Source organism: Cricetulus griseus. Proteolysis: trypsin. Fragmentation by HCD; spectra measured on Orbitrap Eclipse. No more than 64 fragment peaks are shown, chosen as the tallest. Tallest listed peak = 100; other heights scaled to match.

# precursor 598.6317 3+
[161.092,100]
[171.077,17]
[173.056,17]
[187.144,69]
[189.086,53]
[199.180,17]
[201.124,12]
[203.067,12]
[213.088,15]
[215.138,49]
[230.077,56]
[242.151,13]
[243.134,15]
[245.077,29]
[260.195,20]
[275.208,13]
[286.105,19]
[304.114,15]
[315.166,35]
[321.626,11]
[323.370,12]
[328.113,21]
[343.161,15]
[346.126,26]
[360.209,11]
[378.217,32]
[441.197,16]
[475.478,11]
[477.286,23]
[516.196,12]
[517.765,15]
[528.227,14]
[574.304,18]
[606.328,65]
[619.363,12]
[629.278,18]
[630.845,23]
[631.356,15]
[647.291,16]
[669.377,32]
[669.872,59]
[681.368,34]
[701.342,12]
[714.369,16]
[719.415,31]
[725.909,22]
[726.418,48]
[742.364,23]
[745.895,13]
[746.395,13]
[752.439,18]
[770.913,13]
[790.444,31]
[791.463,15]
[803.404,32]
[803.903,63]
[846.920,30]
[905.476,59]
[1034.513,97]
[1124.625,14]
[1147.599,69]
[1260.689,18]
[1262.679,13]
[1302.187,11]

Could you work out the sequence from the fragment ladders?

With m/z 598.6317 and charge 3+, the precursor has a neutral mass of 1792.873 Da.

y series, read from the C-terminus, starting from water plus a proton (19.018):
y2 275.208: +256.190 = possibly K + K
y3 378.217: +103.009 = C
y4 477.286: +99.069 = V
y5 606.328: +129.042 = E
y6 719.415: +113.087 = L/I
y7 790.444: +71.029 = A
y8 905.476: +115.032 = D
y9 1034.513: +129.037 = E
y10 1147.599: +113.086 = L/I
y11 1260.689: +113.090 = L/I
The last y ion falls 533.19 short of MH+, which corresponds to residues left unassigned

b-ion ladder, read starting at the N-terminus, from a single proton (1.007):
b2 189.086: +188.079 = tentatively G + M, or S + T, order unknown
b3 304.114: +115.028 = D
b(n) 647.291: +343.177 = residues left unassigned

Between the cleavages of b 304.114 and y 1260.689, by the precursor mass: 230.08 = tentatively E + T, order unknown

These singly charged ions give only part of the sequence: (188.079 Da)D(230.08 Da)LLEDALEVC(256.190 Da). Mass does not tell L from I, so L stands for either.

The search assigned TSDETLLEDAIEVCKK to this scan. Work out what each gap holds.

TS weighs 188.080, for the gap of 188.079.
ET weighs 230.090, for the gap of 230.08.
KK weighs 256.190, for the gap of 256.190.
Calculated mass 1792.876 Da; observed 1792.873 Da.

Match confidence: 99%
Identified fragments:
y(2): 275.21
y(3): 378.22
y(4): 477.29
y(5): 606.33
y(6): 719.42
y(6)++: 360.21
y(7): 790.44
y(8): 905.48
y(9): 1034.51
y(9)++: 517.77
y(10): 1147.60
y(10)++: 574.30
y(11): 1260.69
y(11)++: 630.85
y(12)++: 681.37
y(13)++: 745.90
y(14)++: 803.40
y(15)++: 846.92
b(2): 189.09
b(3): 304.11
b(6): 647.29
b(2)-H2O: 171.08
b(3)-H2O: 286.11
b(5)-H2O: 516.20
b(6)-H2O: 629.28
b(7)-H2O: 742.36
a(2): 161.09
int(TL-CO): 187.14
int(SD): 203.07
int(TL): 215.14
int(LE): 243.13
int(DE): 245.08
int(DET-H2O): 328.11
int(DET): 346.13
y(13)++ M+1: 746.40